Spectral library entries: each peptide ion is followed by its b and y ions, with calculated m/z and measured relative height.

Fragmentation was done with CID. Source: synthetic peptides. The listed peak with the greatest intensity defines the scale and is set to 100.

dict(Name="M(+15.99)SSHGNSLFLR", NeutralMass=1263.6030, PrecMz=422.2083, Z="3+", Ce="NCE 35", mz_values=np.array([435.271, 403.730, 559.291, 288.203, 359.135, 415.677, 717.262, 548.355, 218.139, 315.619, 515.775, 516.187, 635.388, 175.119, 274.681, 318.197, 375.219, 472.259, 489.211, 630.230, 459.166]), intensity_values=np.array([100, 18, 18, 13, 10, 10, 10, 8, 7, 7, 7, 7, 7, 5, 5, 3, 3, 3, 3, 3, 2]), ann=["y(3)", "y(7)^2", "y(10)^2", "y(2)", "b(7)^2", "b(8)^2", "b(7)", "y(4)", "y(3)^2", "b(6)^2", "y(9)^2", "b(5)", "y(5)", "y(1)", "y(4)^2", "y(5)^2", "y(6)^2", "y(8)^2", "b(9)^2", "b(6)", "b(4)"])

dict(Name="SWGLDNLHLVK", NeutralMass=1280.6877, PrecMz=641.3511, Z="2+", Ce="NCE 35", mz_values=np.array([1008.584, 504.795, 838.478, 609.408, 496.324, 1135.589, 246.181, 274.119, 723.451, 331.140, 597.835, 923.437, 1036.521, 559.251, 359.265, 951.562, 568.298, 786.378, 476.285, 444.224, 518.764, 419.743, 305.208, 462.222, 673.294]), intensity_values=np.array([100, 54, 50, 32, 31, 29, 23, 23, 23, 19, 19, 17, 17, 14, 13, 12, 8, 8, 6, 4, 4, 3, 1, 1, 1]), ann=["y(9)", "y(9)^2", "y(7)", "y(5)", "y(4)", "b(10)", "y(2)", "b(2)", "y(6)", "b(3)", "y(10)^2", "b(8)", "b(9)", "b(5)", "y(3)", "y(8)", "b(10)^2", "b(7)", "y(8)^2", "b(4)", "b(9)^2", "y(7)^2", "y(5)^2", "b(8)^2", "b(6)"])

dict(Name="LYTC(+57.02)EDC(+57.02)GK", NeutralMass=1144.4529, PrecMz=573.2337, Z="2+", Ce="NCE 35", mz_values=np.array([869.313, 435.160, 516.692, 277.155, 768.265, 479.192, 608.234, 364.165, 378.202, 538.233, 782.303, 1032.376, 667.276, 999.355]), intensity_values=np.array([100, 27, 27, 18, 18, 9, 9, 7, 7, 5, 5, 5, 2, 2]), ann=["y(7)", "y(7)^2", "y(8)^2", "b(2)", "y(6)", "y(4)", "y(5)", "y(3)", "b(3)", "b(4)", "b(6)", "y(8)", "b(5)", "b(8)"])

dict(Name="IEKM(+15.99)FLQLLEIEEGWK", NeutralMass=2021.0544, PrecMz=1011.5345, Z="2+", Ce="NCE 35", mz_values=np.array([890.425, 1116.594, 1244.652, 1504.805, 1357.736, 1003.509, 761.383, 1651.840, 1132.643, 648.299, 1374.770, 778.417, 1261.686, 906.475, 1632.855, 519.256, 1503.813, 390.214, 938.482, 954.992, 1019.559, 665.333, 518.264, 826.424, 1689.877, 371.229, 333.192, 502.258, 631.347, 845.442, 1875.956, 752.410]), intensity_values=np.array([100, 41, 40, 37, 30, 27, 25, 22, 21, 20, 16, 15, 15, 14, 11, 10, 10, 9, 8, 8, 7, 6, 4, 4, 4, 3, 2, 2, 2, 2, 2, 1]), ann=["y(7)", "y(9)", "y(10)", "y(12)", "y(11)", "y(8)", "y(6)", "y(13)", "b(9)", "y(5)", "b(11)", "b(6)", "b(10)", "b(7)", "b(13)", "y(4)", "b(12)", "y(3)", "b(15)^2", "y(15)^2", "b(8)", "b(5)", "b(4)", "y(13)^2", "b(14)", "b(3)", "y(2)", "y(8)^2", "b(10)^2", "b(14)^2", "b(15)", "b(12)^2"])

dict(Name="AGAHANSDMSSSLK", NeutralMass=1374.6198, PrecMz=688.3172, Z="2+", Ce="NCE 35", mz_values=np.array([588.769, 1039.472, 968.435, 652.333, 854.392, 724.301, 408.199, 624.288, 337.162, 855.341, 522.242, 1229.521, 767.360, 521.293, 434.261, 609.274, 942.373, 1116.438, 1176.531, 347.229, 1029.405, 260.197, 471.690, 615.264, 1247.568, 305.141]), intensity_values=np.array([100, 65, 63, 41, 24, 22, 19, 18, 17, 15, 13, 10, 8, 7, 5, 5, 5, 5, 5, 4, 4, 3, 3, 2, 2, 1]), ann=["y(11)^2", "y(10)", "y(9)", "y(6)", "y(8)", "b(8)", "b(5)", "y(12)^2", "b(4)", "b(9)", "b(6)", "b(13)", "y(7)", "y(5)", "y(4)", "b(7)", "b(10)", "b(12)", "y(11)", "y(3)", "b(11)", "y(2)", "b(10)^2", "b(13)^2", "y(12)", "b(7)^2"])

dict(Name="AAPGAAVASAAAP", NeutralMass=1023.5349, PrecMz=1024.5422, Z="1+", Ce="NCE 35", mz_values=np.array([767.405, 838.442, 696.367, 882.468, 538.298, 609.336, 953.505, 439.230, 368.193]), intensity_values=np.array([100, 87, 28, 10, 5, 4, 4, 2, 1]), ann=["b(10)", "b(11)", "b(9)", "y(11)", "b(7)", "b(8)", "y(12)", "b(6)", "b(5)"])

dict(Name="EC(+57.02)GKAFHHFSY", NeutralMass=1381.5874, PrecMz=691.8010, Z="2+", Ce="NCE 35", mz_values=np.array([601.264, 553.241, 557.748, 627.280, 830.361, 908.405, 967.420, 547.264, 837.368, 1093.521, 416.182, 475.197, 269.113, 484.214, 546.234, 518.754, 290.081, 1036.500, 1114.489, 345.653, 347.102]), intensity_values=np.array([100, 55, 54, 37, 33, 30, 24, 22, 16, 16, 15, 15, 10, 10, 9, 7, 5, 4, 4, 2, 2]), ann=["b(10)^2", "y(4)", "b(9)^2", "y(10)^2", "b(7)", "y(7)", "b(8)", "y(9)^2", "y(6)", "y(9)", "y(3)", "b(4)", "y(2)", "b(8)^2", "b(5)", "y(8)^2", "b(2)", "y(8)", "b(9)", "y(5)^2", "b(3)"])

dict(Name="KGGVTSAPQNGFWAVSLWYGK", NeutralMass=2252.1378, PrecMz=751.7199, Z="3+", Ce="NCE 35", mz_values=np.array([701.349, 852.461, 426.734, 553.277, 943.981, 666.361, 923.499, 1025.513, 601.330, 367.198, 1109.578, 1006.007, 1401.691, 555.293, 657.338, 572.791, 794.399, 665.831, 1144.575, 826.442, 997.506, 499.257, 628.827, 714.359, 850.941, 956.473, 1054.023, 940.485, 530.293, 698.383, 342.214, 443.261, 778.388, 905.949, 1063.029, 1256.646, 377.200, 1034.518]), intensity_values=np.array([100, 76, 65, 44, 38, 34, 29, 26, 24, 22, 20, 16, 15, 14, 14, 13, 13, 12, 11, 10, 10, 7, 7, 7, 7, 7, 7, 6, 5, 5, 3, 3, 3, 3, 3, 3, 2, 2]), ann=["b(14)^2", "y(7)", "y(7)^2", "y(4)", "b(18)^2", "y(5)", "y(8)", "b(19)^2", "b(7)", "y(3)", "y(9)", "y(18)^2", "b(14)", "y(9)^2", "y(11)^2", "b(12)^2", "b(16)^2", "b(13)^2", "b(12)", "b(9)", "b(11)", "b(11)^2", "y(10)^2", "y(12)^2", "b(17)^2", "y(17)^2", "b(20)^2", "b(10)", "b(6)", "b(8)", "b(4)", "b(5)", "y(13)^2", "y(16)^2", "y(20)^2", "y(10)", "y(6)^2", "y(19)^2"])

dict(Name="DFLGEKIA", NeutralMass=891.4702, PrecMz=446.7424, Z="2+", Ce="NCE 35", mz_values=np.array([517.298, 630.382, 263.103, 376.187, 803.430, 402.219, 690.346, 331.234, 562.251, 389.229, 433.208, 315.695, 460.277, 203.139, 345.676]), intensity_values=np.array([100, 86, 63, 52, 50, 22, 20, 13, 12, 11, 11, 8, 7, 5, 3]), ann=["y(5)", "y(6)", "b(2)", "b(3)", "b(7)", "b(7)^2", "b(6)", "y(3)", "b(5)", "y(7)^2", "b(4)", "y(6)^2", "y(4)", "y(2)", "b(6)^2"])

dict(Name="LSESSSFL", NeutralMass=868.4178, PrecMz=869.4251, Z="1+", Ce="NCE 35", mz_values=np.array([738.330, 504.230, 591.262, 669.309, 417.198, 540.266, 330.166, 756.341, 453.234, 279.170]), intensity_values=np.array([100, 27, 19, 19, 16, 15, 9, 9, 6, 3]), ann=["b(7)", "b(5)", "b(6)", "y(6)", "b(4)", "y(5)", "b(3)", "y(7)", "y(4)", "y(2)"])

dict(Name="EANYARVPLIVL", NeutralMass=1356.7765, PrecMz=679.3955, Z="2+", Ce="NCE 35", mz_values=np.array([613.848, 564.314, 1127.621, 804.400, 554.391, 231.170, 1014.537, 549.230, 880.598, 507.772, 579.356, 653.460, 705.331, 809.561, 478.193]), intensity_values=np.array([100, 37, 24, 16, 13, 6, 4, 3, 3, 2, 2, 2, 2, 2, 1]), ann=["b(11)^2", "b(10)^2", "b(10)", "b(7)", "y(5)", "y(2)", "b(9)", "b(5)", "y(8)", "b(9)^2", "y(10)^2", "y(6)", "b(6)", "y(7)", "b(4)"])

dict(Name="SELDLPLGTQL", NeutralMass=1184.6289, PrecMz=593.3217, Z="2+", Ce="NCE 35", mz_values=np.array([628.366, 558.277, 741.451, 445.193, 768.414, 1054.542, 531.314, 856.477, 418.230, 926.483, 330.166, 655.330, 217.082, 260.160, 825.435]), intensity_values=np.array([100, 84, 16, 10, 8, 8, 6, 6, 5, 5, 4, 4, 2, 2, 2]), ann=["y(6)", "b(5)", "y(7)", "b(4)", "b(7)", "b(10)", "y(5)", "y(8)", "y(4)", "b(9)", "b(3)", "b(6)", "b(2)", "y(2)", "b(8)"])